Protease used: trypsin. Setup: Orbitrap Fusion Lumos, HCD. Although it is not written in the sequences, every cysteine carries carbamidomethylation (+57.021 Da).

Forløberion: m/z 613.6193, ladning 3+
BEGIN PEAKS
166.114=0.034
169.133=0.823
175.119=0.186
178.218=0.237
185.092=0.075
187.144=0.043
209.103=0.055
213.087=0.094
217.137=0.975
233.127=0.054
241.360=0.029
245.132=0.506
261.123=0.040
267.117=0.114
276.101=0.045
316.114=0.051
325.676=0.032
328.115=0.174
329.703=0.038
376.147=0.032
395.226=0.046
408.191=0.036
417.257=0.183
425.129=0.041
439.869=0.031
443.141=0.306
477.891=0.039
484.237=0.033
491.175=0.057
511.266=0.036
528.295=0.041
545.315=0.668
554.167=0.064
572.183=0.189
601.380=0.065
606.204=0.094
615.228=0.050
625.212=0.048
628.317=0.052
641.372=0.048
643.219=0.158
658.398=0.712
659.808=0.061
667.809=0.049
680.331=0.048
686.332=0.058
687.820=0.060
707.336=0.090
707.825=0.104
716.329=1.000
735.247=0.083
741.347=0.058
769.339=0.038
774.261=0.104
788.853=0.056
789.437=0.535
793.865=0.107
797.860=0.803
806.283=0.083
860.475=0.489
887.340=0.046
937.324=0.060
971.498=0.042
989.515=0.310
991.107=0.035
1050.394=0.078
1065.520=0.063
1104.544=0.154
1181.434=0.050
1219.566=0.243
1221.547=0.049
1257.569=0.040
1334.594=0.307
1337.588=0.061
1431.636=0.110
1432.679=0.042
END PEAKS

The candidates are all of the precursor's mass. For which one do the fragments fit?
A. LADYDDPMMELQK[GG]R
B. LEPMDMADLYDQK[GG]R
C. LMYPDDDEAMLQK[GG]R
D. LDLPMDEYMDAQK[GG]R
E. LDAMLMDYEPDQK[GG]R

C. Number of matched b and y ions: 6 for A, 3 for B, 20 for C, 3 for D and 3 for E.

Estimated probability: 99%
Assignments: y1+ at 175.119, int(PD-CO) at 185.092, int(PD) at 213.087, a2+ at 217.137, int(YP-CO) at 233.127, b2+ at 245.132, int(YP) at 261.123, int(DEA) at 316.114, int(PDD) at 328.115, y4++ at 329.703, int(YPD) at 376.147, y5++ at 395.226, b3+ at 408.191, y2+ at 417.257, int(PDDD) at 443.141, y11+++ at 477.891, int(YPDD) at 491.175, y3-NH3+ at 528.295, y3+ at 545.315, int(PDDDE) at 572.183, y4-NH3+ at 641.372, int(PDDDEA) at 643.219, y4+ at 658.398, y10++ at 667.809, y11-NH3++ at 707.825, y11++ at 716.329, y12-H2O++ at 788.853, y5+ at 789.437, y12++ at 797.860, y6+ at 860.475, y7-H2O+ at 971.498, y7+ at 989.515, b9+ at 1050.394, y8+ at 1104.544, b10+ at 1181.434, y9+ at 1219.566, y10+ at 1334.594, y11+ at 1431.636